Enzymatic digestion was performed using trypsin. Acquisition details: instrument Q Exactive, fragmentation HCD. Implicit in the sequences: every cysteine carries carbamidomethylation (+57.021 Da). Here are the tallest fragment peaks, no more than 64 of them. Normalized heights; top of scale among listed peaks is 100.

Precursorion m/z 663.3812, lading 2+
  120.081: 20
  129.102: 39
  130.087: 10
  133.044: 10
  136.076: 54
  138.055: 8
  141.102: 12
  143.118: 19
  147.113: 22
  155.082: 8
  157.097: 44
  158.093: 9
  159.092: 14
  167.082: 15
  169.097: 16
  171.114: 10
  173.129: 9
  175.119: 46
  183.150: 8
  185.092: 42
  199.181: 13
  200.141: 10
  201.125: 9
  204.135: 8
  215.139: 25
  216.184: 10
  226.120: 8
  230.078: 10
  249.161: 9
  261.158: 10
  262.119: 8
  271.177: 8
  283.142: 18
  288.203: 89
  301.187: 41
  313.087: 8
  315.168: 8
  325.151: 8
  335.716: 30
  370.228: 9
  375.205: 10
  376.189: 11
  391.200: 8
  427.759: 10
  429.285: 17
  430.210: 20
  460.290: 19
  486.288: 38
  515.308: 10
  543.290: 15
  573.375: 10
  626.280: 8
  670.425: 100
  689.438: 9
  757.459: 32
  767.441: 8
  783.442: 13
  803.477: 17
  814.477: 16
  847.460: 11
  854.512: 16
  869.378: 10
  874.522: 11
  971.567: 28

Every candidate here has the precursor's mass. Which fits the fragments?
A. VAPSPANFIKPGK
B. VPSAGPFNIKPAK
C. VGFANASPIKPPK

Select A (VAPSPANFIKPGK). b and y ion matches: 10 for A, 5 for B and 3 for C.

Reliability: 99%
Peaks accounted for:
| m/z | ion |
|---|---|
| 120.081 | Imm-F |
| 129.102 | y1-H2O |
| 130.087 | y1-NH3 |
| 143.118 | a2 |
| 147.113 | y1 |
| 171.114 | b2 |
| 204.135 | y2 |
| 283.142 | PAN internal |
| 301.187 | y3 |
| 375.205 | NFI internal |
| 429.285 | y4 |
| 430.210 | PANF internal |
| 486.288 | y9^2 |
| 543.290 | PANFI internal |
| 689.438 | y6 |
| 803.477 | y7 |
| 874.522 | y8 |
| 971.567 | y9 |